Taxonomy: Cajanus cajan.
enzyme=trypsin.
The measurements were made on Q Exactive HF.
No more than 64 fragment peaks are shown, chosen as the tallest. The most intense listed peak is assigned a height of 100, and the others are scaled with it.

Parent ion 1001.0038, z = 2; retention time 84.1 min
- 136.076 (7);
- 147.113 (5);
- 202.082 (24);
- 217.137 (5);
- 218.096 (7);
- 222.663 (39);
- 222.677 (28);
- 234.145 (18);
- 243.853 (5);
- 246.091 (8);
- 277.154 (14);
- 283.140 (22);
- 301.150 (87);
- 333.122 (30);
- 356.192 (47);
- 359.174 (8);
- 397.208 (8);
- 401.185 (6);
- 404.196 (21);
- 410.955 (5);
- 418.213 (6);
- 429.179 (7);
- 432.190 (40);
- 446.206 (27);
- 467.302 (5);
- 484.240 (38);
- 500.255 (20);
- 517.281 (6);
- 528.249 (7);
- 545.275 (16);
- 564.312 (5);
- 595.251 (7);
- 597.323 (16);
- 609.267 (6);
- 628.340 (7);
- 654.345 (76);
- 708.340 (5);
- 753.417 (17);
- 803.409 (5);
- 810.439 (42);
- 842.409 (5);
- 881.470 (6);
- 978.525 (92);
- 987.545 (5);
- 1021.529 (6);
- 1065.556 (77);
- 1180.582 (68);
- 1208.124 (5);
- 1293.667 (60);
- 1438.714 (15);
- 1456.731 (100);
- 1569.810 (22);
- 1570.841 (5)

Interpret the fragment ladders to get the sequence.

Precursor m/z 1001.0038, charge 2+, neutral mass 1999.993 Da.

y-ion ladder, read starting at the C-terminus, from H2O plus a proton (19.018):
y1 147.113: +128.095 = K
y2 234.145: +87.032 = S
y3 397.208: +163.063 = Y
y4 484.240: +87.032 = S
y5 597.323: +113.083 = L/I
y6 654.345: +57.022 = G
y7 753.417: +99.072 = V
y8 810.439: +57.022 = G
y9 881.470: +71.031 = A
y10 978.525: +97.055 = P
y11 1065.556: +87.031 = S
y12 1180.582: +115.026 = D
y13 1293.667: +113.085 = L/I
y14 1456.731: +163.064 = Y
y15 1569.810: +113.079 = L/I
Subtracting the last y ion from MH+: 431.19 = a gap, not read here

b-ion series, N-terminus onward, starting at 1.007 (a proton):
b? 301.150: +300.143 = a gap, not read here
b? 432.190: +131.040 = M
b? 545.275: +113.085 = L/I
b? 708.340: +163.065 = Y

These steps get as far as [gap 300.143]MLYLDSPAGVGLSYSK, leaving the gaps open. L is written for L/I.

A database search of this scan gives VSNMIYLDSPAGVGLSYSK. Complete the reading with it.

VSN weighs 300.143, for the gap of 300.143.
The whole peptide comes to 1999.992 Da, against 1999.993 measured.

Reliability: confident, 99%
Fragment matches: 136.076 is immonium Y, 147.113 is y1, 202.082 is SN internal, 218.096 is NM-CO internal, 234.145 is y2, 246.091 is NM internal, 277.154 is IY internal, 283.140 is b3-H2O, 301.150 is b3, 333.122 is SNM internal, 359.174 is NMI internal, 397.208 is y3, 404.196 is a4, 432.190 is b4, 446.206 is SNMI internal, 484.240 is y4, 517.281 is a5, 528.249 is b5-NH3, 545.275 is b5, 597.323 is y5, 654.345 is y6, 708.340 is b6, 753.417 is y7, 803.409 is b7-H2O, 810.439 is y8, 881.470 is y9, 978.525 is y10, 1065.556 is y11, 1180.582 is y12, 1293.667 is y13, 1438.714 is y14-H2O, 1456.731 is y14, 1569.810 is y15